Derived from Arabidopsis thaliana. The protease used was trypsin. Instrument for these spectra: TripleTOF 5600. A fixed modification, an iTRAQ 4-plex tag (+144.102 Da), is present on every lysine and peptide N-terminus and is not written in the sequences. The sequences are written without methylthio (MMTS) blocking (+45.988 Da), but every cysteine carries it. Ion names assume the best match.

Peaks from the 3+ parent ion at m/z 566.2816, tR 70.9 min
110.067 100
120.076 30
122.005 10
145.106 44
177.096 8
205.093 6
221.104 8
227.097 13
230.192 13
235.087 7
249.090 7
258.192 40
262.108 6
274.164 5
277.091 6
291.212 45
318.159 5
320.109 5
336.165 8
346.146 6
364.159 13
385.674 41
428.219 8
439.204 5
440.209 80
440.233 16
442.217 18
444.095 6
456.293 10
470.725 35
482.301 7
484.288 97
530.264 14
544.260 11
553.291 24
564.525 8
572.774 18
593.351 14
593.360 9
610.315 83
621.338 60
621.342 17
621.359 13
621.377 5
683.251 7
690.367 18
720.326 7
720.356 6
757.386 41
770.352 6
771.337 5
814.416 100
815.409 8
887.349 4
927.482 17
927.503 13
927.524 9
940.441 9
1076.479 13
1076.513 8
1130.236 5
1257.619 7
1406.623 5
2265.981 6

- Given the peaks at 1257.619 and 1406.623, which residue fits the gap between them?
  The step is 149.004; cysteine (C) with methylthio (MMTS) blocking has residue mass 148.997 and matches it.

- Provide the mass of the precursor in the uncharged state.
  With 1.00728 as the proton mass, (m/z − 1.00728) × 3 = 1695.823 Da.

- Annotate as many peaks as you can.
  258.192 [b1], 291.212 [y1], 320.109 [int(CLG)], 364.159 [int(PEH)], 385.674 [b5++], 440.209 [y2], 442.217 [b6++], 456.293 [a3], 470.725 [b7++], 484.288 [b3], 544.260 [b8++], 553.291 [y3], 572.774 [b9++], 593.351 [a4], 610.315 [y4], 621.342 [b4], 720.326 [y11++], 757.386 [y5], 770.352 [b5], 814.416 [y6], 927.482 [y7], 940.441 [b7], 1076.479 [y8], 1257.619 [b10], 1406.623 [b11]

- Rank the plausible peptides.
  IPEHCLGFGLCK, probability 99%

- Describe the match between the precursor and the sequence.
  The error is +1.0 ppm relative to the theoretical m/z of 566.2810.

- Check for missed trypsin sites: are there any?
  No site was missed.

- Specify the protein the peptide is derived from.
  EP1-like glycoprotein 3 (At1g78850, Q9ZVA4), residues 317 to 328; the same sequence is also encoded elsewhere (other genes: 3).